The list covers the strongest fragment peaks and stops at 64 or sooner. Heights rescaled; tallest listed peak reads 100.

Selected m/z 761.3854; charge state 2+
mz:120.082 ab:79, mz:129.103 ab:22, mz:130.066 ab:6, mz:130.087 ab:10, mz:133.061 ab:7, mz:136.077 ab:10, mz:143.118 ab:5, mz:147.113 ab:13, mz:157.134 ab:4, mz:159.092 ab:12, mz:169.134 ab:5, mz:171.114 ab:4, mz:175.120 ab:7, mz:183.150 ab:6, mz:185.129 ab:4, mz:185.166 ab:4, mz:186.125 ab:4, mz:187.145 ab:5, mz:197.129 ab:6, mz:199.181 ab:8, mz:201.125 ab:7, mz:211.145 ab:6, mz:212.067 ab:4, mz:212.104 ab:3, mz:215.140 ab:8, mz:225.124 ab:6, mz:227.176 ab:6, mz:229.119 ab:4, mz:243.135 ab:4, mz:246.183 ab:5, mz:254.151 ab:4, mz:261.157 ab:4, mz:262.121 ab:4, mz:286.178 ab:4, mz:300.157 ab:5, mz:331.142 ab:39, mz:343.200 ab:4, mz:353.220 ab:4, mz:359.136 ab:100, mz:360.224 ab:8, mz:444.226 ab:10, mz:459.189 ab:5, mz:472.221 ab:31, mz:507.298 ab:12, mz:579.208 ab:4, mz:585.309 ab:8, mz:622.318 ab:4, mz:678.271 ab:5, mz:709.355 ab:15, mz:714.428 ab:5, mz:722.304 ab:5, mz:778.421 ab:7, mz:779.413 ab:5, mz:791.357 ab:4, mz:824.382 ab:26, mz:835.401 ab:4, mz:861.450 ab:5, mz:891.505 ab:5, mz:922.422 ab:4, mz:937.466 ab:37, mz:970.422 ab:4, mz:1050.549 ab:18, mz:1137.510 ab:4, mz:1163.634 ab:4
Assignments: 147.113 y1 +K; 246.183 y2 +V; 360.224 y3 +N; 507.298 y4 +F; 622.318 y5 +D; 709.355 y6 +S; 824.382 y7 +D; 937.466 y8 +L; 1050.549 y9 +L; 1163.634 y10 +L; 212.067 b3 +GN[Ammonia-loss]G; 359.136 b4 +F; 472.221 b5 +L; 585.309 b6 +L; 129.103 y1-H2O; 130.087 y1-NH3; 343.200 y3-NH3; 331.142 a4; 444.226 a5; 199.181 internal-LL-CO; 201.125 internal-LD-CO; 227.176 internal-LL; 229.119 internal-LD; 262.121 internal-FN; 120.082 immonium F
Candidate: GN[Ammonia-loss]GFLLLDSDFNVK
Match confidence: medium, 70%
Observed mass: 1520.756 Da

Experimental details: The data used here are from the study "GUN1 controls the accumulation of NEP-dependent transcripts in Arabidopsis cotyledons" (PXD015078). Sample origin: Arabidopsis thaliana. Recorded for this sample: strain: Col-0; genotype: wild type; material: seedlings (cotyledons); treatment: none (no lincomycin); time: 6 days after sowing; extract: soluble protein fraction. The peptides come from proteins digested with trypsin. Measurements were performed with Q Exactive as the instrument.